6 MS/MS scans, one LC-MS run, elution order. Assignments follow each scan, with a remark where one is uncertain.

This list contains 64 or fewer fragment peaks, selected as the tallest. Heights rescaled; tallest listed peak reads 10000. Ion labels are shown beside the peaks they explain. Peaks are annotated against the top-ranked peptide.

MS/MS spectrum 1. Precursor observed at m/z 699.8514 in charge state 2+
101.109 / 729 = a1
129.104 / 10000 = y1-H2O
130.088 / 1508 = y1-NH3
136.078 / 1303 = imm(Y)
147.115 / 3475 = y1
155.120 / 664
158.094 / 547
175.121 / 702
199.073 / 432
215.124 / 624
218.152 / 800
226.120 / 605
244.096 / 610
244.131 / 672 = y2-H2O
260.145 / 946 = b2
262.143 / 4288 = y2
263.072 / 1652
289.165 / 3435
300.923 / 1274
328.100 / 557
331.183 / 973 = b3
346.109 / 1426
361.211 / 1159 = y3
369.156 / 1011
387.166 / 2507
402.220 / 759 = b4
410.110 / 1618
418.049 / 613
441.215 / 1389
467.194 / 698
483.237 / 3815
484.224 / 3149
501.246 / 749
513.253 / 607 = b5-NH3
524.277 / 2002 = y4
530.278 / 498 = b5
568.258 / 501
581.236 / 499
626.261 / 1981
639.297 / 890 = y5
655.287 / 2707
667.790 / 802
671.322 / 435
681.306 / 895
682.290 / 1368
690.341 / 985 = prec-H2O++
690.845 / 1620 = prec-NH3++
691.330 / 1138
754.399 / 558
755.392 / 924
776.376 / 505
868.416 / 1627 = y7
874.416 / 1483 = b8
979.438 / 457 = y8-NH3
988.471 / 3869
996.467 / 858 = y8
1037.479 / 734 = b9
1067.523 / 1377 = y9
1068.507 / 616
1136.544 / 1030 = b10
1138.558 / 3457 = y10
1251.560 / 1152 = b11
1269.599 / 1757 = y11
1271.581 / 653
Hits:
#1 KMAAQTQDYVDK isolated at M+1, 99%

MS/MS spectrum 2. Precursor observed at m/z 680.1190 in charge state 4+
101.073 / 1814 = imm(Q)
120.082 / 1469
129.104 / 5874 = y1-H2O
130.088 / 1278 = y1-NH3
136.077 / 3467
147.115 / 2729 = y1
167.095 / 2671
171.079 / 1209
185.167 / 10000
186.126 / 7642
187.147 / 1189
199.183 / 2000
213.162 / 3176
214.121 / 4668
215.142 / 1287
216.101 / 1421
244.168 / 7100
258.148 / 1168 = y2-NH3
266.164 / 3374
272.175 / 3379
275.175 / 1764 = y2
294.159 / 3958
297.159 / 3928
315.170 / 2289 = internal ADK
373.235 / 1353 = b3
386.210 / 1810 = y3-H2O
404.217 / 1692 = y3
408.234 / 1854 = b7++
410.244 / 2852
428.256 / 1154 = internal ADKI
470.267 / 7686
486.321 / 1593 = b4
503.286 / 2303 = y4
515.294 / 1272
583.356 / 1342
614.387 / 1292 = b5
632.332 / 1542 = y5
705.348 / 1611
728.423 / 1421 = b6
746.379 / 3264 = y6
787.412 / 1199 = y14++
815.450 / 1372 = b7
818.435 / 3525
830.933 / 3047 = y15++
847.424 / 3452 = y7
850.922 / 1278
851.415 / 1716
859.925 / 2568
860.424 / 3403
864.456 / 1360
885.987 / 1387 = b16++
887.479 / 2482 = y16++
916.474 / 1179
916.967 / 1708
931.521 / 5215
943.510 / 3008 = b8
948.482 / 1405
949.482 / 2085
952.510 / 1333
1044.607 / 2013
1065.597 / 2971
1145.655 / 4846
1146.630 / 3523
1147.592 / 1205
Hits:
#1 KLMLQNSQLSADKIAEVTNEVEQK isolated at M+1, 99%

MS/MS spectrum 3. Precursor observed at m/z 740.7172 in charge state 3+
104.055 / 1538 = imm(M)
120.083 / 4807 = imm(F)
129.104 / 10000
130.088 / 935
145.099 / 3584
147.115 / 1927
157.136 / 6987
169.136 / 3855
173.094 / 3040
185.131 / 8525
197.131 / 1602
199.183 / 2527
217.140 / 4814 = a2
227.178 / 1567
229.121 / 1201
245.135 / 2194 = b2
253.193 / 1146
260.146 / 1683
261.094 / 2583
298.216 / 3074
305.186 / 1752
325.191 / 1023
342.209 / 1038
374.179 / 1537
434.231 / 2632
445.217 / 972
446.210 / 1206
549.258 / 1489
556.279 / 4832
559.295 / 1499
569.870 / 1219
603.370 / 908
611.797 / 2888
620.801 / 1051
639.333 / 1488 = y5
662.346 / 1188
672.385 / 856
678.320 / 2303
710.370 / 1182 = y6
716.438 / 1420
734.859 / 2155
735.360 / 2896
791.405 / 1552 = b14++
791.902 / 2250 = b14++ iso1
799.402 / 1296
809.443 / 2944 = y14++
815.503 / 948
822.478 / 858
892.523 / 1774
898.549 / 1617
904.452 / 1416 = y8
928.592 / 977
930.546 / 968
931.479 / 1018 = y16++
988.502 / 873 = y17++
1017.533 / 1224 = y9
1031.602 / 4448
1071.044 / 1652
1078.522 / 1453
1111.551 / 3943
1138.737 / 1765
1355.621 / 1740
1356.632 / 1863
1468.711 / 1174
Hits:
#1 LMNN[Deamidated]EPVQYILGHAPFYGR, 55%
#2 LMNNEPVQYILGHAPFYGR isolated at M+1, 20%
#3 LMN[Deamidated]NEPVQYILGHAPFYGR, 5%
The extra dalton could be deamidation or an isotope peak.

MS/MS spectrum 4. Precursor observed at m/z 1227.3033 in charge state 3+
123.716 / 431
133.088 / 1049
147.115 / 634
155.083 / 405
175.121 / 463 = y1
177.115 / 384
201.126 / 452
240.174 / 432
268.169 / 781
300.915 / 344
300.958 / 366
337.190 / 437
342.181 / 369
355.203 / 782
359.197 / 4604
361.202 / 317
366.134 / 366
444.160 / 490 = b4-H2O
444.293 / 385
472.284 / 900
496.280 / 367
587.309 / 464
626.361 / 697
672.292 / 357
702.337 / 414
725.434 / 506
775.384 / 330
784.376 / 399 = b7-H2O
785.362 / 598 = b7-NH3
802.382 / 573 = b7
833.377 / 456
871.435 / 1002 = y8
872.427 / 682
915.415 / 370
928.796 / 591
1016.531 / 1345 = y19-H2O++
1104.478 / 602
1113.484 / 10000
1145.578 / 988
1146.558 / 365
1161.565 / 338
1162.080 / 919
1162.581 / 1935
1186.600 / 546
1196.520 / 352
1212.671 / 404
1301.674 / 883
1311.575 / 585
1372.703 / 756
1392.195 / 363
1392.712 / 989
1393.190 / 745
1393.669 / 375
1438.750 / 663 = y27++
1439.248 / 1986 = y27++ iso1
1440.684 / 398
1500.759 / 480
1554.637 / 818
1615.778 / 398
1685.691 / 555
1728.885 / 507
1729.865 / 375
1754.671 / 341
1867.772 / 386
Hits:
#1 EANM[Oxidation]LNIPVVAMIDTNANPEVVDVKIPANDDAIR isolated at M+2, 10%
#2 EANM[Oxidation]LNIPVVAMIDTN[Deamidated]ANPEVVDVKIPANDDAIR isolated at M+1, 10%
#3 EANM[Oxidation]LNIPVVAMIDTNANPEVVDVKIPAN[Deamidated]DDAIR isolated at M+1, 5%
The extra dalton could be deamidation or an isotope peak.

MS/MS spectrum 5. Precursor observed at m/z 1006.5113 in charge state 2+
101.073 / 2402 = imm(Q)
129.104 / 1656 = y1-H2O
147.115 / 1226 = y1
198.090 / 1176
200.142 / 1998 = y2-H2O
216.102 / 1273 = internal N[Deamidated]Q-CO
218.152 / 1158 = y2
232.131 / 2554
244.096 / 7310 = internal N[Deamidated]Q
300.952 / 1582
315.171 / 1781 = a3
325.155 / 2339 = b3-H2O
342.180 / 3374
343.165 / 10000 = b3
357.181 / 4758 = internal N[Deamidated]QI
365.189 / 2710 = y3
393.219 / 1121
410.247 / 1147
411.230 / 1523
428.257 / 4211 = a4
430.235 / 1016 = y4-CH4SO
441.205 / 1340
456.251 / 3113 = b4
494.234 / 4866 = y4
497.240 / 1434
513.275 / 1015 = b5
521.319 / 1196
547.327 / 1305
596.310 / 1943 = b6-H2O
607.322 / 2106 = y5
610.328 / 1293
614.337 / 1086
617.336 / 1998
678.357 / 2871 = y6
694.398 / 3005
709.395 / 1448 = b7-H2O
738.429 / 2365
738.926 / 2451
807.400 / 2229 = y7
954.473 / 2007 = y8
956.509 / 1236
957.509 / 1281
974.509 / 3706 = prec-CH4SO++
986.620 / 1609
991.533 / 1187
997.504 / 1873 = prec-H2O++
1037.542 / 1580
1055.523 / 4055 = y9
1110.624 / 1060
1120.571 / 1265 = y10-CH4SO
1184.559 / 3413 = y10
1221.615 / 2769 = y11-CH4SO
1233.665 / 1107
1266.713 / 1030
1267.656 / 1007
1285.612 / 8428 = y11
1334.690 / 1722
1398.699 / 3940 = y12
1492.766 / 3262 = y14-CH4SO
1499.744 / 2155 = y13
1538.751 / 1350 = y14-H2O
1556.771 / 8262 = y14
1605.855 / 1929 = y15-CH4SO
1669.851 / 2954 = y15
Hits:
#1 VN[Deamidated]QIGTLTETFEAIEM[Oxidation]AK, 98%

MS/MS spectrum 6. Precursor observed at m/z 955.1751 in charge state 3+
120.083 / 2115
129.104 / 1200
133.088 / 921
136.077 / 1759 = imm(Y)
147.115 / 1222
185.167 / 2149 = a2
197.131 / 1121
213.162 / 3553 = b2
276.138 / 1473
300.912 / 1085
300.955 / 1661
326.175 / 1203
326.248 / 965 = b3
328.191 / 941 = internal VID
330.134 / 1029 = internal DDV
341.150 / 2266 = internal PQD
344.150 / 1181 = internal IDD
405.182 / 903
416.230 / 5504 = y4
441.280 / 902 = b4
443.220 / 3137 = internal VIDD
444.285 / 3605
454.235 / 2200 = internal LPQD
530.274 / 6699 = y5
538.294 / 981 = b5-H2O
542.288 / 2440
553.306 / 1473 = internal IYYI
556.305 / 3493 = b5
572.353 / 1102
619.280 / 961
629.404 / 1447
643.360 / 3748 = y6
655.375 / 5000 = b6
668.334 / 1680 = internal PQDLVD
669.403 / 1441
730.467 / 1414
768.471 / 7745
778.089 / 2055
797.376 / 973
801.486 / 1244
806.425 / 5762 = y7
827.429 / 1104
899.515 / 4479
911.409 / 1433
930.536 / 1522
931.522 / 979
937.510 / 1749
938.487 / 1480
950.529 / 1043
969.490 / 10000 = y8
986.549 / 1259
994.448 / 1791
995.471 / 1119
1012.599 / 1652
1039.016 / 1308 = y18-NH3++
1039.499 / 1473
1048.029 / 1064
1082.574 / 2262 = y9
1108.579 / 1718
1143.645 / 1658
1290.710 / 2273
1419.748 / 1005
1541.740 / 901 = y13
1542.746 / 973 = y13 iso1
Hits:
#1 LVIDDVLPQDLVDENTIYYINPSGR isolated at M+2, 95%

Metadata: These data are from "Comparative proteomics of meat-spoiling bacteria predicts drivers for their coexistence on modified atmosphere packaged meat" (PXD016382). The sample: material: bacterial cells; medium: meat simulation medium; time: exponential growth phase. The enzyme used for digestion was trypsin. Spectra were recorded on Q Exactive HF-X using HCD fragmentation.